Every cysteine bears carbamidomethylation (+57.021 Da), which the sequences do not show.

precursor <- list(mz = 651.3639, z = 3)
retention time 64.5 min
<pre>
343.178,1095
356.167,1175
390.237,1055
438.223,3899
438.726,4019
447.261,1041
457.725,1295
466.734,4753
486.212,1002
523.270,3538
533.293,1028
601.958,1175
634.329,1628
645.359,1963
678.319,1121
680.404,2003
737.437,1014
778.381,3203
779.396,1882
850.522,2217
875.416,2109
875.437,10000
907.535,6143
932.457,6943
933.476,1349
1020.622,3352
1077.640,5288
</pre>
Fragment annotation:
533.293  y4
634.329  y5 +T
778.381  y7 +GS
875.437  y8 +P
438.223  y8 2+
932.457  y9 +G
466.734  y9 2+
523.270  y10 2+ +I
680.404  b7
390.237  b8 2+ +V
850.522  b9 +A
907.535  b10 +G
1020.622  b11 +I
1077.640  b12 +G
457.725  y9-H2O 2+
645.359  parent-H2O 3+
438.726  y8 2+ 13C
Top hit: LGGKPNLVAGIGPGSTTAWR
Est. probability: 0.90
Theoretical neutral mass: 1951.0639 Da

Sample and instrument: Proteolytic enzyme: trypsin. Source instrument: timsTOF HT.